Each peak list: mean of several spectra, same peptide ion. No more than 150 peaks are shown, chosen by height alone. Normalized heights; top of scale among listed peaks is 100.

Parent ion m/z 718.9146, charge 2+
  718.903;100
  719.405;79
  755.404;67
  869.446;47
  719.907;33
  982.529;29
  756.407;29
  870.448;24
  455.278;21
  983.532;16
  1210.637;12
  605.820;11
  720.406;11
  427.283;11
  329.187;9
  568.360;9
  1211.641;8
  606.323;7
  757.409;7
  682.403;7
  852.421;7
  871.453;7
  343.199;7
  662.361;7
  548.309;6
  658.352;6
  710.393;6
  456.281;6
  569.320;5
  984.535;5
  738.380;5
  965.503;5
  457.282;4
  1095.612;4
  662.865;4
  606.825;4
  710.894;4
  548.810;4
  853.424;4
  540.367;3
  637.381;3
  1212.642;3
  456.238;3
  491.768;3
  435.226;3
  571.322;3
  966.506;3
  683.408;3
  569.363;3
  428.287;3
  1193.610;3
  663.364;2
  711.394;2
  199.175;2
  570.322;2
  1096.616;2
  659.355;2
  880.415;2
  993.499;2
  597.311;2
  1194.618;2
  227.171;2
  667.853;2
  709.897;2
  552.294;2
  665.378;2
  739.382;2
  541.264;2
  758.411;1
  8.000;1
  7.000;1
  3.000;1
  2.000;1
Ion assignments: y3 +PGR at 329.187, y5 +NK at 571.322, y6 +S at 658.352, y7 +P at 755.404, y8 +N at 869.446, y8^2 at 435.226, y9 +L at 982.529, y9^2 at 491.768, y10 +I at 1095.612, y10^2 at 548.309, y11 +D at 1210.637, y11^2 at 605.820, y12^2 +I at 662.361, b2 +LI at 227.171, b4 +DI at 455.278, b5 +L at 568.360, b6 +N at 682.403, y7-17 at 738.380, y8-17 at 852.421, y9-17 at 965.503, y11-17 at 1193.610, y11-17^2 at 597.311, b6-17 at 665.378, a2 at 199.175, a4 at 427.283, a5 at 540.367, parent-18^2 at 709.897, parent-17^2 at 710.393, parent^2 at 718.903, int(DILN) at 456.238, a4 iso1 at 428.287, b4 iso1 at 456.281, y10^2 iso1 at 548.810, b5 iso1 at 569.363, y11^2 iso1 at 606.323, y11^2 iso2 at 606.825, y6 iso1 at 659.355, y12^2 iso1 at 662.865, y12^2 iso2 at 663.364, b6 iso1 at 683.408, parent-17^2 iso1 at 710.894, parent-17^2 iso2 at 711.394, parent^2 iso1 at 719.405, parent^2 iso2 at 719.907, parent^2 iso3 at 720.406, y7-17 iso1 at 739.382, y7 iso1 at 756.407, y7 iso2 at 757.409, y7 iso3 at 758.411, y8-17 iso1 at 853.424, y8 iso1 at 870.448, y8 iso2 at 871.453, y9-17 iso1 at 966.506, y9 iso1 at 983.532, y9 iso2 at 984.535, y10 iso1 at 1096.616, y11-17 iso1 at 1194.618, y11 iso1 at 1211.641, y11 iso2 at 1212.642
Proposed sequence: LIDILNPSNKPGR, secure, 99%
PTMs: none | Formula: C63H109N19O19 | Monoisotopic mass: 1435.8147 Da

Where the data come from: This one is from Zea mays. Acquired with CID fragmentation.